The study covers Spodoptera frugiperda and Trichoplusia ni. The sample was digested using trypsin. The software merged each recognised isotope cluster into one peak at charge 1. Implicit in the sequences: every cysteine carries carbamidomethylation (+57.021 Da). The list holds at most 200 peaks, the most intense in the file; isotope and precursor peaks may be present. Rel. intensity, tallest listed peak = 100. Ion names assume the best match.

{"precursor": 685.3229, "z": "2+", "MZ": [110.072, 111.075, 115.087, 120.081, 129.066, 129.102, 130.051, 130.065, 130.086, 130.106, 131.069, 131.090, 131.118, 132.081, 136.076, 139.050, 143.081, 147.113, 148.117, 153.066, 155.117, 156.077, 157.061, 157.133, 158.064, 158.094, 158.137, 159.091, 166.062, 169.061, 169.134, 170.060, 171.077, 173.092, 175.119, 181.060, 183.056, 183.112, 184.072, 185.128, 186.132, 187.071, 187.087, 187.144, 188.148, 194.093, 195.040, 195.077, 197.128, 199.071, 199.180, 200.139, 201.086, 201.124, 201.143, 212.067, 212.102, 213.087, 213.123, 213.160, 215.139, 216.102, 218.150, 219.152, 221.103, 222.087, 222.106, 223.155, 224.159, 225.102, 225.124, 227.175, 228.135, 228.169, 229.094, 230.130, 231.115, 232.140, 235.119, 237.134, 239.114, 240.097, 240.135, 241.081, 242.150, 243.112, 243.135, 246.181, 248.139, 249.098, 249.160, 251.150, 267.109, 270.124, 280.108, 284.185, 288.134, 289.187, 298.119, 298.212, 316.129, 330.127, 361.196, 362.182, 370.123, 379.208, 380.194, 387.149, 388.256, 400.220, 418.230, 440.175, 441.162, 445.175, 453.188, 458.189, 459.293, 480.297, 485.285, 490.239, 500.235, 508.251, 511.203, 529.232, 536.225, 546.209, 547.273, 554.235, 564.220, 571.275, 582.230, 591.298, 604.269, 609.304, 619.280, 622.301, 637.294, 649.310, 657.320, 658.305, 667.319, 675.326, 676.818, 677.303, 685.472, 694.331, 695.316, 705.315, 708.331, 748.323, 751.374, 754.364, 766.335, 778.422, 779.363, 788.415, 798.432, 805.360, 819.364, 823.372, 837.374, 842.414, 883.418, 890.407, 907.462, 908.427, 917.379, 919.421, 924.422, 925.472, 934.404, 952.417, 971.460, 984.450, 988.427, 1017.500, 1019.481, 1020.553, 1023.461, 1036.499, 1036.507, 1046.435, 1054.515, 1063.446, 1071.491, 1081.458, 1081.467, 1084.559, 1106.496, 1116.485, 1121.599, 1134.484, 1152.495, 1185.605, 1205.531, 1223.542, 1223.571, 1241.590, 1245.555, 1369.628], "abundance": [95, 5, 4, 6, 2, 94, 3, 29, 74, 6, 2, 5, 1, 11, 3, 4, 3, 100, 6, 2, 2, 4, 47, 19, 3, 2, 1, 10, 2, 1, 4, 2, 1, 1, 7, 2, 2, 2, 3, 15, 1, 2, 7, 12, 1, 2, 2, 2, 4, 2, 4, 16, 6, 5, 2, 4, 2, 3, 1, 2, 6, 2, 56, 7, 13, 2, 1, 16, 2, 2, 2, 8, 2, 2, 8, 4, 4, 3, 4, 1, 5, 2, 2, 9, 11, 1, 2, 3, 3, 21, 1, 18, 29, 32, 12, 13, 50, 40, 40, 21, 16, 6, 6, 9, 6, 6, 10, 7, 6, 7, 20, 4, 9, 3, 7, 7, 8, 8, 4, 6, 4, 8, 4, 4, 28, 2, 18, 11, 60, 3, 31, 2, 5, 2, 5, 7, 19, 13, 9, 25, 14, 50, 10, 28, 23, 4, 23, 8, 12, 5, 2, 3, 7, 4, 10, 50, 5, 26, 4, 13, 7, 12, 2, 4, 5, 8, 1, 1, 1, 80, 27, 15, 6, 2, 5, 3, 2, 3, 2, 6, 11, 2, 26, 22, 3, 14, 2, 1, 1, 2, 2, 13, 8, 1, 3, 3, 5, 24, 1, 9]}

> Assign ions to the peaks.
y1+ +K: 147.113
y2+ +A: 218.150
y3+ +A: 289.187
y4+ +E: 418.230
y5+ +E: 547.273
y6+ +Q: 675.326
y7+ +I: 788.415
y8+ +H: 925.472
y9+ +E: 1054.515
b2+ +EW: 316.129
b3+ +E: 445.175
b4+ +H: 582.230
b5+ +I: 695.316
b6+ +Q: 823.372
b7+ +E: 952.417
b8+ +E: 1081.458
b9+ +A: 1152.495
b10+ +A: 1223.542
y1-H2O+: 129.102
y1-NH3+: 130.086
y2-H2O+: 200.139
y2-NH3+: 201.124
y4-H2O+: 400.220
y6-H2O+: 657.320
y6-NH3+: 658.305
y8-H2O+: 907.462
y9-H2O+: 1036.507
y10-NH3+: 1223.571
b2-H2O+: 298.119
b4-H2O+: 564.220
b5-H2O+: 677.303
b6-H2O+: 805.360
b7-H2O+: 934.404
b8-H2O+: 1063.446
b9-H2O+: 1134.484
b10-H2O+: 1205.531
a2+: 288.134
a4+: 554.235
a5+: 667.319
a7+: 924.422
int(AA-CO): 115.087
int(AA): 143.081
int(EA-CO): 173.092
int(EA): 201.086
int(HI-CO): 223.155
int(EH-CO): 239.114
int(IQ): 242.150
int(EH-H2O): 249.098
int(HI): 251.150
int(EH): 267.109
int(EEA): 330.127
int(EHI-H2O): 362.182
int(HIQ): 379.208
int(EHI): 380.194
int(QEE): 387.149
int(WEH): 453.188
int(QEEA): 458.189
int(IQEE): 500.235
int(EHIQ): 508.251
immonium H: 110.072
immonium W: 159.091
immonium H isotope: 111.075
y1-NH3+ isotope: 131.090
y1+ isotope: 148.117
y2-H2O+ isotope: 201.143
y2+ isotope: 219.152
int(HI-CO) isotope: 224.159

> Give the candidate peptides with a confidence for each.
EWEHIQEEAAK
Conf.: 99%
Other possibilities: none